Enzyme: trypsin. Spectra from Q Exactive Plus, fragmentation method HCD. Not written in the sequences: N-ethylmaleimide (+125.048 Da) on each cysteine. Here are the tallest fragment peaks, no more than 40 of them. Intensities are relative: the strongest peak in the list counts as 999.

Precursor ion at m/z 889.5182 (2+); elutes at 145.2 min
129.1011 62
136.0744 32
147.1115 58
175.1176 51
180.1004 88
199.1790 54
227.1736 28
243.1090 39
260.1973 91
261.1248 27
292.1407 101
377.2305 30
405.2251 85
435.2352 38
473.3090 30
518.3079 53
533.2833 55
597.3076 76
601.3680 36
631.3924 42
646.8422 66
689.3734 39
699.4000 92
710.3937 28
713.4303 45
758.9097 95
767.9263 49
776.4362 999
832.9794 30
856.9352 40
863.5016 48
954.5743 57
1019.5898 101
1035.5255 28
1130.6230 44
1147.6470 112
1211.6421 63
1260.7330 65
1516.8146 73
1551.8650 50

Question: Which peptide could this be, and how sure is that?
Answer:
- LLPGHIQGVYVQNVIK (99%)

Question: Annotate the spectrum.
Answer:
* 129.1011 = y1-H2O+
* 136.0744 = imm(Y)
* 147.1115 = y1+
* 199.1790 = a2+
* 227.1736 = b2+
* 243.1090 = int(QN)
* 260.1973 = y2+
* 292.1407 = int(PGH)
* 405.2251 = int(LPGH)
* 473.3090 = y4+
* 518.3079 = b5+
* 533.2833 = int(PGHIQ)
* 601.3680 = y5+
* 631.3924 = b6+
* 699.4000 = y12++
* 710.3937 = b13++
* 767.9263 = y14-NH3++
* 776.4362 = y14++
* 832.9794 = y15++
* 863.5016 = y7+
* 1019.5898 = y9+
* 1130.6230 = y10-NH3+
* 1147.6470 = y10+
* 1260.7330 = y11+
* 1551.8650 = y14+